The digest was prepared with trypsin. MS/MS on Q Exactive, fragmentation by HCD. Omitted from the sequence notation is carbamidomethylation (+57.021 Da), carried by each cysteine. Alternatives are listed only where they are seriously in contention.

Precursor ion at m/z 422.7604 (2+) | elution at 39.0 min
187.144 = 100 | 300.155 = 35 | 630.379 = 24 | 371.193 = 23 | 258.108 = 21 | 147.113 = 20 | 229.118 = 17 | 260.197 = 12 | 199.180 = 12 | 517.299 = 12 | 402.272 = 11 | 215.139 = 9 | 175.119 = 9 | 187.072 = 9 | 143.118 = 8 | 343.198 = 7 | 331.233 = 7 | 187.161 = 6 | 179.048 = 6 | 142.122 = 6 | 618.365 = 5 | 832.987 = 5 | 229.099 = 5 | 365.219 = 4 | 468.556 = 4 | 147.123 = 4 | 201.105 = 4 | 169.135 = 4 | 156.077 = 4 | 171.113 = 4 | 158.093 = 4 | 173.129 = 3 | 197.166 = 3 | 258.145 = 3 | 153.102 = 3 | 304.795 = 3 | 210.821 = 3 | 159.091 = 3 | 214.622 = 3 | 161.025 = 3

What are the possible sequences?
TLLDAAIK
Estimated confidence: very strong

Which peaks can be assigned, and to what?
187.14,a2
300.16,internal-LDA
630.38,y6
371.19,internal-LDAA
258.11,internal-DAA
147.11,y1
229.12,internal-LD
260.20,y2
517.30,y5
402.27,y4
215.14,b2
187.07,internal-DA
331.23,y3

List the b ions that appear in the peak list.
b2.

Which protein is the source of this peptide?
Malate dehydrogenase (MMYC01_208762, A0A175VPT8), residues 304 to 311.